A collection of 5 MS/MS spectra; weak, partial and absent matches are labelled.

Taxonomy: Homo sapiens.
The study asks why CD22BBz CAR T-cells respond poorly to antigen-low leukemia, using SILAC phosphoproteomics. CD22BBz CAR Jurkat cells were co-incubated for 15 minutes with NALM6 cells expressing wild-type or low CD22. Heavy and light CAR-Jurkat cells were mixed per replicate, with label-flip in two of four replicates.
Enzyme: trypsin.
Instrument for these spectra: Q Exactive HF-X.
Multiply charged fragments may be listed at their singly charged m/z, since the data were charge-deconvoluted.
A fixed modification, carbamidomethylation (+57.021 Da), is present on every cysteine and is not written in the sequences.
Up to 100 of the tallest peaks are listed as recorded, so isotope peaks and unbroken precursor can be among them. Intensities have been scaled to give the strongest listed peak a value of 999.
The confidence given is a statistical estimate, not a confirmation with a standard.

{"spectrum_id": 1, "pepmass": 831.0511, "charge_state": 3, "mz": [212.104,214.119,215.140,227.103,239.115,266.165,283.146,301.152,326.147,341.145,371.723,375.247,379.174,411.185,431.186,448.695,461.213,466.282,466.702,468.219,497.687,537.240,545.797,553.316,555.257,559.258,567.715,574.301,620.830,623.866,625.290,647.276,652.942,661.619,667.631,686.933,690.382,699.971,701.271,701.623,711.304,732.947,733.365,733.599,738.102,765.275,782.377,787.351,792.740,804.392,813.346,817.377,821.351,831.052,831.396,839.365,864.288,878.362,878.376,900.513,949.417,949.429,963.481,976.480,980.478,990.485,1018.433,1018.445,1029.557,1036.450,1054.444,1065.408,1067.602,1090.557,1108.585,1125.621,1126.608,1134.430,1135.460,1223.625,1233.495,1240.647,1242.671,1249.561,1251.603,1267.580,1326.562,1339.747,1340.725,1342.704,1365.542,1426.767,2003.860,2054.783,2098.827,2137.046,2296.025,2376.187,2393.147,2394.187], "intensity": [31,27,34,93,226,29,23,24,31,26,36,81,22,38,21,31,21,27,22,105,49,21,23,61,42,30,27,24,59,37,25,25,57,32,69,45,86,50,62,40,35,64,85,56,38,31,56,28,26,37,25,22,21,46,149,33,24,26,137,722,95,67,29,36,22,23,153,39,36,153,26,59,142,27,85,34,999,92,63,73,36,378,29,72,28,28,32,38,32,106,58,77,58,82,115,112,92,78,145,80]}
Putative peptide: THSAASSS[Phospho]QGASVNPEPLHSSLDK[Label:2H(4)]
Confidence: 50%
Lower-ranked matches: THSAASS[Phospho]SQGASVNPEPLHSSLDK[Label:2H(4)] (40%)
Source protein: Hamartin (TSC1, Q92574)
Position in protein: 519-542
Annotated peaks under the best match:
- y10, 1126.608
- y8, 900.513
- y11, 1240.647
- b2, 239.115
- b5, 468.219
- PE internal, 227.103
- b12-H2O, 1134.430
- y6, 690.382
- y11-NH3, 1223.625
- y5, 553.316
- b11, 1065.408
- y11^2, 620.830
- b14, 1365.542
- b10^2, 497.687
- parent^3, 831.052
- b6, 555.257
- y9, 1029.557
- b13-H2O, 1233.495
- b8-H3PO4, 711.304
- b9-H3PO4, 839.365
- NP internal, 212.104
- b10-H3PO4^2, 448.695
- b3, 326.147
- y19-H3PO4^2, 963.481
- y2, 266.165
- b14-H3PO4, 1267.580
- VN internal, 214.119
- b12-H2O^2, 567.715
- y4, 466.282
- NPE internal, 341.145
- SVN internal, 301.152
- PEPLH internal, 574.301
- b4-H2O, 379.174
- b6-H2O, 537.240

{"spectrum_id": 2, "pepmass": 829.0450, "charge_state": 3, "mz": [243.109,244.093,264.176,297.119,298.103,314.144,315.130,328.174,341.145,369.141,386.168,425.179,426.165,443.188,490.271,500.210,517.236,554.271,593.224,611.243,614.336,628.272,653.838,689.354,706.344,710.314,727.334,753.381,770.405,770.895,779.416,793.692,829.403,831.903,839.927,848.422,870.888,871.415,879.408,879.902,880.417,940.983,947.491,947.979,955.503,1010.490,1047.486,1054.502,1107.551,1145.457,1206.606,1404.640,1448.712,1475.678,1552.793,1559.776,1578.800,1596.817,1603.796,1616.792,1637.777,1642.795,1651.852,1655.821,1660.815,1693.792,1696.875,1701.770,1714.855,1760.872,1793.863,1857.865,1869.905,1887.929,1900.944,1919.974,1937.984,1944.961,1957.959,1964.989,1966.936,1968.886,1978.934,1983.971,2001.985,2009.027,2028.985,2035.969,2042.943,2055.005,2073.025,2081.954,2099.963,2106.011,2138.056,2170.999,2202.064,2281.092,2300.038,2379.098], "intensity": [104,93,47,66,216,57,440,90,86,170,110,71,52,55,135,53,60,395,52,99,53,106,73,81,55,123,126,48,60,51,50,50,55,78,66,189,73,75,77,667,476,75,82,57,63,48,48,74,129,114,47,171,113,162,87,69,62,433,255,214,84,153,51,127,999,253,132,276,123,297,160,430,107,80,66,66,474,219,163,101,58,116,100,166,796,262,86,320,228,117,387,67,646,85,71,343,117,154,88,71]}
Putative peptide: ANEAGGQVGPEAPR[Label:13C(6)]PPETS[Phospho]PEM[Oxidation]R[Label:13C(6)]
Confidence: 85%
Lower-ranked matches: ANEAGGQVGPEAPR[Label:13C(6)]PPET[Phospho]SPEM[Oxidation]R[Label:13C(6)] (10%)
Intensity explained: 61%
Backbone bonds with an ion: 13 of 22
Source protein: EH domain-binding protein 1-like protein 1 (EHBP1L1, Q8N3D4)
Position in protein: 267-289
Annotated peaks under the best match:
- y15-H3PO4, 1660.815
- y19-H3PO4, 2001.985
- y15^2, 879.902
- y19, 2099.963
- b3, 315.130
- y16, 1857.865
- y4, 554.271
- y20-H3PO4, 2073.025
- y20, 2170.999
- y19-CH4SO, 2035.969
- y14, 1701.770
- y14-H3PO4, 1603.796
- y18, 2042.943
- y18-H3PO4, 1944.961
- b3-NH3, 298.103
- y11, 1404.640
- b4-NH3, 369.141
- y12, 1475.678
- y16-CH4SO, 1793.863
- y4-CH4SO, 490.271
- b8, 727.334
- b8-NH3, 710.314
- y21-H3PO4, 2202.064
- y17-NH3, 1968.886
- y9, 1145.457
- b4, 386.168
- b7, 628.272
- GGQ internal, 243.109
- y18-CH4SO, 1978.934
- b7-NH3, 611.243
- NE internal, 244.093
- y2, 328.174
- y21, 2300.038
- y14-CH4SO, 1637.777
- y12-H3PO4^2, 689.354
- y17-H3PO4, 1887.929
- y15-H2O^2, 870.888
- y11-H3PO4^2, 653.838
- b5-H2O, 425.179
- y19-H2O, 2081.954
- b3-H2O, 297.119
- AGGQ internal, 314.144
- b5, 443.188
- b6, 500.210
- b5-NH3, 426.165
- y9-H3PO4, 1047.486
- y2-CH4SO, 264.176

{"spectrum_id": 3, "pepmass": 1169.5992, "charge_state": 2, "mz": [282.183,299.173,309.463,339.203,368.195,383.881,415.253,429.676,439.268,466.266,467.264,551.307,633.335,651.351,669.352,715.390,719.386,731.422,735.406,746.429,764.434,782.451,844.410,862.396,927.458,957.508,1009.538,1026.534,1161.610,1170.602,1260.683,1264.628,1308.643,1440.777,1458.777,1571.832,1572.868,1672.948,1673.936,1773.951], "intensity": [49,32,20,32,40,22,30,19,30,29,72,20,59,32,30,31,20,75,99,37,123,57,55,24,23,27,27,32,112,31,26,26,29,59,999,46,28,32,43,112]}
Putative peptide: LGQS[Phospho]VTTIPTVGFNVETVTYK[Label:2H(4)]
Confidence: 85%
Lower-ranked matches: anything else (15%)
Intensity explained: 62%
Backbone bonds with an ion: 8 of 20
Source protein: ADP-ribosylation factor 6 (ARF6, P62330)
Position in protein: 35-55
Annotated peaks:
- y13, 1458.777
- y10, 1161.610
- y16, 1773.951
- b5-H3PO4, 467.264
- y13-H2O, 1440.777
- b8-H3PO4, 782.451
- y14, 1571.832
- b4-H3PO4, 368.195
- b3, 299.173
- b7-H3PO4, 669.352
- y3, 415.253
- y8, 957.508
- y11, 1260.683
- b8-H2O, 862.396

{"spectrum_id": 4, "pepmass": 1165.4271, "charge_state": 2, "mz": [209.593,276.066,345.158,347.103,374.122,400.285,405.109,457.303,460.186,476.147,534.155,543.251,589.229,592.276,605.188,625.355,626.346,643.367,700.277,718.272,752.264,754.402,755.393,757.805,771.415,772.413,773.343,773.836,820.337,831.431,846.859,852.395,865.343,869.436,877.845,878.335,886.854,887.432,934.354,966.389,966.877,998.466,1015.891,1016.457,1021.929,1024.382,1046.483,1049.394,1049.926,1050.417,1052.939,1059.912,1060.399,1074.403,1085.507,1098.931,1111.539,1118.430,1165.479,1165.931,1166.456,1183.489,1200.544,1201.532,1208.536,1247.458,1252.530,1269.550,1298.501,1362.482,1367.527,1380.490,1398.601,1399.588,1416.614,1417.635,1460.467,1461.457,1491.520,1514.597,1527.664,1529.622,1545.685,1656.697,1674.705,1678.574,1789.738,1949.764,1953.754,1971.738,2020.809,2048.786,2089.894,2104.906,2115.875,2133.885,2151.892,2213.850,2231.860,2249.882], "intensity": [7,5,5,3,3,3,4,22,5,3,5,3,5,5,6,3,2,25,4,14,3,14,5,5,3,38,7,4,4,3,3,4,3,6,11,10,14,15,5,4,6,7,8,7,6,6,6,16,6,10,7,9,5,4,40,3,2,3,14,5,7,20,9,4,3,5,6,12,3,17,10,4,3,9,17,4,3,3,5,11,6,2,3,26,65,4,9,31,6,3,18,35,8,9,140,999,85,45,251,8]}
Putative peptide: IACDEEFS[Phospho]DS[Phospho]EDEGEGGR[Label:13C(6)]R[Label:13C(6)]
Confidence: 90%
Lower-ranked matches: none
Intensity explained: 13%
Backbone bonds with an ion: 12 of 18
Source protein: Histone deacetylase 2 (HDAC2, Q92769)
Position in protein: 415-433
Annotated peaks:
- y10-H3PO4, 1085.507
- y7, 772.413
- y6, 643.367
- y4, 457.303
- y10, 1183.489
- b9-H3PO4, 1049.394
- y8, 887.432
- y15-H3PO4^2, 886.854
- y7-H2O, 754.402
- b6, 718.272
- y13-H3PO4, 1514.597
- y12-H3PO4, 1367.527
- y11-H3PO4, 1200.544
- y9-H2O, 998.466
- y17-H3PO4^2, 1024.382
- y8-H2O, 869.436
- b4, 460.186
- b3, 345.158
- b8-H3PO4, 934.354
- y13-H3PO4^2, 757.805
- b5, 589.229
- y7-NH3, 755.393
- b12-H3PO4, 1460.467
- b7, 865.343
- y11, 1298.501
- y3, 400.285
- y10-H3PO4^2, 543.251
- y6-H2O, 625.355
- y6-NH3, 626.346

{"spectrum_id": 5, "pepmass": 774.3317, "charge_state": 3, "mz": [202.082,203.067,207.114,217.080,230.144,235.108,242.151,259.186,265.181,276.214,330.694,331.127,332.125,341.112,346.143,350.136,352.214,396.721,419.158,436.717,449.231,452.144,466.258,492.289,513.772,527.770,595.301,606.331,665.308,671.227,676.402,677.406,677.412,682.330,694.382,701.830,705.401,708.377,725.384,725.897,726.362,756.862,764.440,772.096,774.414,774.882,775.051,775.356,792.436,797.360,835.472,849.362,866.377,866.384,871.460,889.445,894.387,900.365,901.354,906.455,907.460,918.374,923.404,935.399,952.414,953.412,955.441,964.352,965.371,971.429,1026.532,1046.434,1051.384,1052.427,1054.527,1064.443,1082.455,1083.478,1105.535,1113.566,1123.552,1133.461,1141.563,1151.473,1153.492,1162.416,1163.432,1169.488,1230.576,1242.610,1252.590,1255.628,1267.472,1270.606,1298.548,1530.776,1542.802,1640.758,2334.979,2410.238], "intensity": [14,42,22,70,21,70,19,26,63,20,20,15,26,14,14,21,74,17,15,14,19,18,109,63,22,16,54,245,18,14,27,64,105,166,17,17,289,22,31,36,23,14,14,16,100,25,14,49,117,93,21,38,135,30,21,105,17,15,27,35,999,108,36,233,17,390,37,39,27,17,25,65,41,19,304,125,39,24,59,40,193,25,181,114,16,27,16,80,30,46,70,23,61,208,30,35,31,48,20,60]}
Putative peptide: LR[Label:13C(6)]TDNVSDFSESS[Phospho]DSENSNK[Label:2H(4)]
Confidence: 98%
Lower-ranked matches: none
Intensity explained: 68%
Backbone bonds with an ion: 16 of 19
Source protein: Probable JmjC domain-containing histone demethylation protein 2C (JMJD1C, Q15652)
Position in protein: 367-386
Annotated peaks:
- b8, 907.460
- y9-H3PO4, 953.412
- b9, 1054.527
- b6, 705.401
- b5, 606.331
- b11, 1270.606
- b10-H2O, 1123.552
- b10, 1141.563
- y6, 682.330
- y8-H3PO4, 866.377
- b7, 792.436
- y4, 466.258
- b8-H2O, 889.445
- y7, 797.360
- y11-H3PO4, 1169.488
- y3, 352.214
- b11-H2O, 1252.590
- FS internal, 235.108
- a6, 677.406
- y2, 265.181
- b4, 492.289
- y11, 1267.472
- y5, 595.301
- a11, 1242.610
- SD internal, 203.067
- y9, 1051.384
- a10, 1113.566
- y8, 964.352
- y10-H3PO4, 1082.455
- y10-H2O, 1162.416
- b2-NH3, 259.186
- SDF-H2O internal, 332.125
- a9, 1026.532
- FS-CO internal, 207.114
- SDF internal, 350.136
- b2, 276.214
- y4-NH3, 449.231
- y6-NH3, 665.308
- b7^2, 396.721
- b9^2, 527.770
- TDN internal, 331.127
- NS internal, 202.082
- a7, 764.440